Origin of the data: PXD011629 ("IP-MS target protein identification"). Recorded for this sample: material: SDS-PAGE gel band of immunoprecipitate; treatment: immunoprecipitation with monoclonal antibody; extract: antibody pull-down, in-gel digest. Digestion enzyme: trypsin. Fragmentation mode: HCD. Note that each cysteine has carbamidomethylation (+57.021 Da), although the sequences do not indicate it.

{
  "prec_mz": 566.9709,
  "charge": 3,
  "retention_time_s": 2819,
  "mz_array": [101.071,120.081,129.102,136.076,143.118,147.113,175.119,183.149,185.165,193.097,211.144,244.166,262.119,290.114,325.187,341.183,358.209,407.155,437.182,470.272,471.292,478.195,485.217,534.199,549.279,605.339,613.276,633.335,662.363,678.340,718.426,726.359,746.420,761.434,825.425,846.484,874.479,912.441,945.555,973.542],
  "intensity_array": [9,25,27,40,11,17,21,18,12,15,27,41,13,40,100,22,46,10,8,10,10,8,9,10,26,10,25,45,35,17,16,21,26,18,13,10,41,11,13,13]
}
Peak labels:
m/z 175.119: y1 +R
m/z 485.217: y3 +YM[Oxidation]
m/z 613.276: y4 +Q
m/z 726.359: y5 +I
m/z 825.425: y6 +V
m/z 470.272: b4
m/z 633.335: b5 +Y
m/z 746.420: b6 +L
m/z 874.479: b7 +Q
m/z 973.542: b8 +V
m/z 549.279: y4-CH4SO
m/z 662.363: y5-CH4SO
m/z 761.434: y6-CH4SO
m/z 605.339: a5
m/z 718.426: a6
m/z 846.484: a7
m/z 945.555: a8
m/z 101.071: Q immonium
m/z 136.076: Y immonium
Peptide candidates:
  ARELYLQVIQYM[Oxidation]R	99%
Mods: oxidation on M12
Chemical formula: C76H123N21O21S
Calculated mass: 1697.8923 Da
Mass error: -0.8 ppm
Share of listed intensity explained: 45%
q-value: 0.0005
Taxon: Homo sapiens
Order not fixed by the main ion series: A1-L4, Y11-M12